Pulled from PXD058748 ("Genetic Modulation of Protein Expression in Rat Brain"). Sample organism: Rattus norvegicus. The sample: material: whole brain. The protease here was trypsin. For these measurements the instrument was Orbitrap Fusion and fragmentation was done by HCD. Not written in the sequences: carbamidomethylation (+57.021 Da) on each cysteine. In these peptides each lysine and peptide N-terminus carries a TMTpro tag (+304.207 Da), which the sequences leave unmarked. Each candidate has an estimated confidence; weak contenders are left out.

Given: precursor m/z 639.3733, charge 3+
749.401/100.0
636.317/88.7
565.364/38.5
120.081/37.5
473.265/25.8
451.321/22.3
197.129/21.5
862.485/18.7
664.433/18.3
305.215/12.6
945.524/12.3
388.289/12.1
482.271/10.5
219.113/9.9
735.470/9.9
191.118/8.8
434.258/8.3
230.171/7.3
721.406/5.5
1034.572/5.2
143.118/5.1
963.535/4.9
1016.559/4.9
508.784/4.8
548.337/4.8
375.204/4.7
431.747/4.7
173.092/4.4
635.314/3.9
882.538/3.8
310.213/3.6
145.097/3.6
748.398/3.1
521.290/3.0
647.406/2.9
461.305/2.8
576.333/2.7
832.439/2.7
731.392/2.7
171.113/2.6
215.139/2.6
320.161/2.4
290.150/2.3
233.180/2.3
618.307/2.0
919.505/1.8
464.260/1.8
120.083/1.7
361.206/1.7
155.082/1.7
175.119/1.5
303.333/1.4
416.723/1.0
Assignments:
mz,ion
749.401,b4
636.317,b3
565.364,y2
120.081,imm F
451.321,y1
197.129,int(IT-H2O)
862.485,b5
664.433,y3
305.215,tag ion
945.524,b6-H2O
219.113,int(AF)
735.470,y4
191.118,int(AF-CO)
434.258,b1
721.406,a4
1034.572,b7
143.118,int(AV-CO)
963.535,b6
1016.559,b7-H2O
548.337,y2-NH3
173.092,int(TA)
882.538,y5
145.097,int(TA-CO)
521.290,b2
647.406,y3-NH3
731.392,b4-H2O
171.113,int(AV)
215.139,int(IT)
320.161,int(TAF)
290.150,int(AFA)
618.307,b3-H2O
155.082,int(TA-H2O)
Top candidate: ESDIITAFAVNK
Confidence: 0.99
Competing matches: none close
Modifications: only the fixed ones; Monoisotopic mass: 1915.0912 Da; Mass error: +3.6 ppm; Intensity explained: 82%; Cleavages seen: 11 of 11; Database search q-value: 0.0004; Protein: DmX-like protein 1 (Dmxl1, A0A8I5ZU67)